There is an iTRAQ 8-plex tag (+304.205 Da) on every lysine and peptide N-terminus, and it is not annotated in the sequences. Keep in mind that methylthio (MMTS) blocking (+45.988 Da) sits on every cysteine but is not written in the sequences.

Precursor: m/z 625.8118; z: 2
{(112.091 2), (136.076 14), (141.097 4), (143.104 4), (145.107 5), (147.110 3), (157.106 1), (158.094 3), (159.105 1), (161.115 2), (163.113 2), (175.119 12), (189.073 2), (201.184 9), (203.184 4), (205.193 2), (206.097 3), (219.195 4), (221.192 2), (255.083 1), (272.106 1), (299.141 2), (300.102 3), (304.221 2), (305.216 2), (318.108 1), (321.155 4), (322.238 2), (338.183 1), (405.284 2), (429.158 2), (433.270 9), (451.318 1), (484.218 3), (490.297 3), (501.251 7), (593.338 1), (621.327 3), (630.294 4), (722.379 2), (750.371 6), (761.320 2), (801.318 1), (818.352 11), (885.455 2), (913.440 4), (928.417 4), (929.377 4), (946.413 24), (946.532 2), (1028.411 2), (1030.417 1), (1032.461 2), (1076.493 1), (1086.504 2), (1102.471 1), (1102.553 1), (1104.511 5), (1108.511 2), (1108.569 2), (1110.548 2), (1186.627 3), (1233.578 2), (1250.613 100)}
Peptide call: QGMEYYR (prob. 99%)
Mods: only the fixed ones | Elemental formula: C48[13C]7H83N14[15N]O16S | Theoretical neutral mass: 1249.6068 Da | Error: +1.8 ppm | From protein: Acylamino-acid-releasing enzyme (APEH, P13798) | Taxon: Homo sapiens
Fragment matches: 175.119 [y1]; 338.183 [y2]; 501.251 [y3]; 630.294 [y4]; 761.320 [y5]; 818.352 [y6]; 433.270 [b1]; 490.297 [b2]; 621.327 [b3]; 750.371 [b4]; 913.440 [b5]; 1076.493 [b6]; 158.094 [y1-NH3]; 321.155 [y2-NH3]; 484.218 [y3-NH3]; 801.318 [y6-NH3]; 405.284 [a1]; 593.338 [a3]; 722.379 [a4]; 1250.613 [parent]; 136.076 [immonium Y]

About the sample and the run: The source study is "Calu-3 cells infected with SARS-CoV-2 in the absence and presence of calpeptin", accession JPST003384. This sample is of Homo sapiens origin. Sample conditions: strain: Calu-3; material: cells. Proteins were cut into peptides with trypsin. Tandem mass spectra were obtained on TripleTOF 5600.